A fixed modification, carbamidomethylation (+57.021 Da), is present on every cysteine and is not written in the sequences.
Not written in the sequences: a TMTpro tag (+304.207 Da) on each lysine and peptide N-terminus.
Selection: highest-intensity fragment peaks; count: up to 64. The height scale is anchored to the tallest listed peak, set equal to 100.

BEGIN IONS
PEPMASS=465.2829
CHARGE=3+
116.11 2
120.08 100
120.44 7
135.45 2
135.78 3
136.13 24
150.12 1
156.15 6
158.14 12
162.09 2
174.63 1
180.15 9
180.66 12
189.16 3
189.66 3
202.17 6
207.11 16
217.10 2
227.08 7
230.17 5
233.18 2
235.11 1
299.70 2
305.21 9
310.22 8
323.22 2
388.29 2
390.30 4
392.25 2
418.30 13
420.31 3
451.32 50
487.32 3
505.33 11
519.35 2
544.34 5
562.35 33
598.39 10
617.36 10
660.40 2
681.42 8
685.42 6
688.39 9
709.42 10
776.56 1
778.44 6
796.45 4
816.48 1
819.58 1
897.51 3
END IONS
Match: LSGFSFK [confident, 99%]
PTMs: only the fixed ones
Formula: C54[13C]14H106N10[15N]4O16
Theoretical neutral mass: 1392.8262 Da
Share of listed intensity explained: 66%
Protein: Myristoylated alanine-rich C-kinase substrate (Marcks, P30009)
Protein positions: 159-165
Precursor neutral mass: 1392.827 Da
Order not fixed by the main ion series: none
Peak identities: F immonium = 120.08, int. FS-28 = 207.11, int. FS-18 = 217.10, int. FS = 235.11, y2^2+ = 299.70, whole tag = 305.21, a1 = 390.30, b1 = 418.30, y1 = 451.32, b2-18 = 487.32, b2 = 505.33, b3-18 = 544.34, b3 = 562.35, y2 = 598.39, a4 = 681.42, y3 = 685.42, b4 = 709.42, b5-18 = 778.44, b5 = 796.45

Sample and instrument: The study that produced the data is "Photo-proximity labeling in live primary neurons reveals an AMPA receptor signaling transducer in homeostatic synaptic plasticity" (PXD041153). The biological material was derived from Rattus norvegicus. Antibody-directed photo-proximity biotinylation in live neurons, streptavidin enrichment, digestion, TMT labelling and fractionation; nanoLC C18 120 min gradient on Orbitrap Exploris 480 with FAIMS (-50/-57/-64 V), positive DDA, HCD. Experimental condition: material: primary neurons. The digesting enzyme was trypsin. These spectra were measured on Orbitrap Exploris 480. Charge deconvolution was applied to those fragments whose charge was readable.